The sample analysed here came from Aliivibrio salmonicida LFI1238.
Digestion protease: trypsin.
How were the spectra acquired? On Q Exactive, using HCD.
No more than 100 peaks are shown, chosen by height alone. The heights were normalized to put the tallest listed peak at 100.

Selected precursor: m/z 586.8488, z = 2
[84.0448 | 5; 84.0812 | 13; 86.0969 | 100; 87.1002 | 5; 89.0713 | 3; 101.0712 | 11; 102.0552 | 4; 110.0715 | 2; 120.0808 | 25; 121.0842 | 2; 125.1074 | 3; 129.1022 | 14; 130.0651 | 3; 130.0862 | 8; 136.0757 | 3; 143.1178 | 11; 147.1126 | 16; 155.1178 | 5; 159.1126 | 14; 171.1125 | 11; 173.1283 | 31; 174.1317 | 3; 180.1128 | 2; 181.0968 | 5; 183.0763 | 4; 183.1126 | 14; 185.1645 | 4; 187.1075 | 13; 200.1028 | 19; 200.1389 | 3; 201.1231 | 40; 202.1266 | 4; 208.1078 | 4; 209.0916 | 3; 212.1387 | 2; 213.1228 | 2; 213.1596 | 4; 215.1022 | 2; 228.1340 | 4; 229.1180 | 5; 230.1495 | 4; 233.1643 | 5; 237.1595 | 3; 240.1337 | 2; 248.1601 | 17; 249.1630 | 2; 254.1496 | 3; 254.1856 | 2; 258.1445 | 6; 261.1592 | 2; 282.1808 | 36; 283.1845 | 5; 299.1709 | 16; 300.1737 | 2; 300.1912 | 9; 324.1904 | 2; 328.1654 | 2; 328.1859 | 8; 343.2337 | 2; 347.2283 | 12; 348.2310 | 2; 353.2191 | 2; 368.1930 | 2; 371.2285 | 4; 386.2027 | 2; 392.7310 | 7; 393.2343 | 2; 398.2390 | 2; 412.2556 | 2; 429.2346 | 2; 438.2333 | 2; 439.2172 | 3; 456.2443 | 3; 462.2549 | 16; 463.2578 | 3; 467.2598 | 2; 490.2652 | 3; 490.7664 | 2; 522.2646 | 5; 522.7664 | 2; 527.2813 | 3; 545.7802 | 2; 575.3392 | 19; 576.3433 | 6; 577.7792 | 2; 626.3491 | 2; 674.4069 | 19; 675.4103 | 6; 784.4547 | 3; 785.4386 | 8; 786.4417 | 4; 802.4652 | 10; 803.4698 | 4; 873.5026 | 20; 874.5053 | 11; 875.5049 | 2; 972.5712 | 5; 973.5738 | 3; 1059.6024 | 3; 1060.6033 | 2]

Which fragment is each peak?
147.1126 y1, 248.1601 y2, 347.2283 y3, 462.2549 y4, 575.3392 y5, 674.4069 y6, 802.4652 y7, 873.5026 y8, 972.5712 y9, 1059.6024 y10, 201.1231 b2, 300.1912 b3, 371.2285 b4, 129.1022 y1-18, 130.0862 y1-17, 230.1495 y2-18, 784.4547 y7-18, 785.4386 y7-17, 392.7310 y7-18^2+, 183.1126 b2-18, 282.1808 b3-18, 353.2191 b4-18, 173.1283 a2, 343.2337 a4, 143.1178 internal VA-28, 159.1126 internal SV-28, 171.1125 internal VA, 185.1645 internal VI-28, 187.1075 internal SV, 200.1028 internal AQ, 200.1389 internal QV-28, 213.1596 internal VI, 215.1022 internal DV, 228.1340 internal QV, 229.1180 internal ID, 240.1337 internal SVA-18, 258.1445 internal SVA, 299.1709 internal VAQ, 328.1859 internal VID, 386.2027 internal SVAQ, 398.2390 internal VAQV, 412.2556 internal AQVI, 429.2346 internal IDVT, 456.2443 internal QVID, 84.0448 immonium Q-17, 84.0812 immonium K-17, 86.0969 immonium L/I, 101.0712 immonium Q, 87.1002 immonium L/I iso1, 174.1317 a2 iso1, 202.1266 b2 iso1, 249.1630 y2 iso1, 283.1845 b3-18 iso1, 300.1737 internal VAQ iso1, 348.2310 y3 iso1, 393.2343 y7-18^2+ iso1, 463.2578 y4 iso1, 576.3433 y5 iso1, 675.4103 y6 iso1, 786.4417 y7-17 iso1, 803.4698 y7 iso1, 874.5053 y8 iso1, 875.5049 y8 iso2, 973.5738 y9 iso1, 1060.6033 y10 iso1

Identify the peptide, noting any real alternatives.
LSVAQVIDVTK 99%

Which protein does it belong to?
Transcription elongation factor GreA (greA, B6END3), residues 68 to 78.

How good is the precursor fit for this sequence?
From the calculated m/z, 586.8479, an error of +1.5 ppm follows.

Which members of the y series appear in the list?
y1, y2, y3, y4, y5, y6, y7, y8, y9 and y10.